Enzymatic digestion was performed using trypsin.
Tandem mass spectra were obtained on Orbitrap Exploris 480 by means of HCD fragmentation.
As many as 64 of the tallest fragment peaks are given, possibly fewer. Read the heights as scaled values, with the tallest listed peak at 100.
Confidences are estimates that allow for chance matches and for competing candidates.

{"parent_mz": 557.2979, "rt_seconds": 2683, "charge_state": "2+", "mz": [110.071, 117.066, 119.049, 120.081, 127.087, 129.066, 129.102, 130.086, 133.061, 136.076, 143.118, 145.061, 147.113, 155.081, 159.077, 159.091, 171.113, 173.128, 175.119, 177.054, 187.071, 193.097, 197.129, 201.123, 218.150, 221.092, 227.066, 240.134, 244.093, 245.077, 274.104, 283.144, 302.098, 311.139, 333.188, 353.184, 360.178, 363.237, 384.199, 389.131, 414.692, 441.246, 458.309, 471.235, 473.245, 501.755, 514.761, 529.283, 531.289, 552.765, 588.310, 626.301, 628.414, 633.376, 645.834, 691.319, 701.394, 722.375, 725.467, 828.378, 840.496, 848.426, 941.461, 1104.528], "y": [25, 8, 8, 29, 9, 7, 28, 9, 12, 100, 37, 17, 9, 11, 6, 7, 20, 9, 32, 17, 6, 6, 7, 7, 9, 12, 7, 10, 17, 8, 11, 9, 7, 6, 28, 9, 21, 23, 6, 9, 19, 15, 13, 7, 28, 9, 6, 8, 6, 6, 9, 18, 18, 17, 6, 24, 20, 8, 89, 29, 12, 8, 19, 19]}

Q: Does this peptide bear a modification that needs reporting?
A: Negative.

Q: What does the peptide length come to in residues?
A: A total of 11 residues.

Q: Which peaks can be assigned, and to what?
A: 175.12 y1+ +R | 458.31 y4+ +ALV | 628.41 y6+ +GL | 725.47 y7+ +P | 363.24 y7++ | 840.50 y8+ +D | 145.06 b2+ +SG | 274.10 b3+ +E | 389.13 b4+ +D | 117.07 a2+ | 302.10 int GED

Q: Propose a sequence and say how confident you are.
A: SGEDPGLALVR, 99%

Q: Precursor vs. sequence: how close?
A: m/z calculated: 557.2986. Resulting error: -1.2 ppm.

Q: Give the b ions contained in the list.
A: b2, b3 and b4.

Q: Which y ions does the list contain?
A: y1, y4, y6, y7 and y8.